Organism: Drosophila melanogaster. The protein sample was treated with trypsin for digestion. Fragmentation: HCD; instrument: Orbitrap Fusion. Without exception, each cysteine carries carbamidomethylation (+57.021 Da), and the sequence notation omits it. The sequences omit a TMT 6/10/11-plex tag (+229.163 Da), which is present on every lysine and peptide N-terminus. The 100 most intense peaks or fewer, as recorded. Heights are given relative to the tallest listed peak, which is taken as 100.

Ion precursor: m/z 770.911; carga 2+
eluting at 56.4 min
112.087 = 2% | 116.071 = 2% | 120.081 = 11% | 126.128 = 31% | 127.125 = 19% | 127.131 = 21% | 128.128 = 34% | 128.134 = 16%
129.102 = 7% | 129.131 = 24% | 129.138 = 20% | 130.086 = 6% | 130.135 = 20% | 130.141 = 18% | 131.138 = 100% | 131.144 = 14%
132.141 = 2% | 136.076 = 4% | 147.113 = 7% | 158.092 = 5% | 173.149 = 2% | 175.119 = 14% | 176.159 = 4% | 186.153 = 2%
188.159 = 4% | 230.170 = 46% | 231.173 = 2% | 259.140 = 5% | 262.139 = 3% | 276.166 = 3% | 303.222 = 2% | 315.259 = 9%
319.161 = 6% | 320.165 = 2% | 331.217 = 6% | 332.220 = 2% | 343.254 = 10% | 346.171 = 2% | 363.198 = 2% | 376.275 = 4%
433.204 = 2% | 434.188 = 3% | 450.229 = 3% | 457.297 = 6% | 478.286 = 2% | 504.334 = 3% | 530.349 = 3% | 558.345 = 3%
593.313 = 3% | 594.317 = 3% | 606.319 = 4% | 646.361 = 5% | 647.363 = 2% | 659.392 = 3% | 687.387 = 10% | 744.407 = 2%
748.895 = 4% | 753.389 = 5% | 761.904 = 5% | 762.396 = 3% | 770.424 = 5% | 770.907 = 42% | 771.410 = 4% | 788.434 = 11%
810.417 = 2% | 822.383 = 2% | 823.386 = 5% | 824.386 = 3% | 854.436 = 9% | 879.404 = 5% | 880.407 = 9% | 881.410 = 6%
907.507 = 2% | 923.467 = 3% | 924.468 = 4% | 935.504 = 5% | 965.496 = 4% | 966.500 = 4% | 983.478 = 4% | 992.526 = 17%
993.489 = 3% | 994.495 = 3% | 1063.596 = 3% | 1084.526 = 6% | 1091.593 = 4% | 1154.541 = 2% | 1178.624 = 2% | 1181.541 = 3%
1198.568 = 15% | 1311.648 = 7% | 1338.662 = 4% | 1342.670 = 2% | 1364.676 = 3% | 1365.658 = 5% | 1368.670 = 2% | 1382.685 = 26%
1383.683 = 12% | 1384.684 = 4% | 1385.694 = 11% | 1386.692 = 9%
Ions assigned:
131.138	reporter ion
230.170	cleaved tag
770.907	precursor++
128.128	reporter ion
126.128	reporter ion
129.131	reporter ion
127.131	reporter ion
130.135	reporter ion
129.138	reporter ion
127.125	reporter ion
130.141	reporter ion
992.526	b(7)+
128.134	reporter ion
1198.568	y(11)+
131.144	reporter ion
175.119	y(1)+
788.434	b(5)+
120.081	immonium F
343.254	b(1)+
687.387	b(4)+
854.436	y(8)+
315.259	a(1)+
457.297	b(2)+
1084.526	y(10)+
761.904	precursor-H2O++
158.092	y(1)-NH3+
753.389	y(7)+
259.140	y(2)-NH3+
935.504	b(6)+
983.478	y(9)+
606.319	y(6)+
1091.593	b(8)+
771.410	precursor++ isotope
558.345	b(3)+
1181.541	y(11)-NH3+
530.349	a(3)+
276.166	y(2)+
659.392	a(4)+
1063.596	a(8)+
450.229	y(4)+
112.087	immonium R-NH3
132.141	reporter ion isotope
433.204	y(4)-NH3+
1178.624	b(9)+
907.507	a(6)+
346.171	y(3)-NH3+
231.173	cleaved tag isotope
363.198	y(3)+
First choice: LNTETFGVSSTR, 99%
Modified residues: only the fixed ones
Calculated mass: 1539.8096 Da
Share of listed intensity explained: 72%
Bond coverage: 11 of 11
Source protein: Trailer hitch, isoform H (tral, M9PF20)
Protein positions: 528-539
Protein's organism: Drosophila melanogaster
Observed mass: 1539.807 Da
Order not fixed by the main ion series: none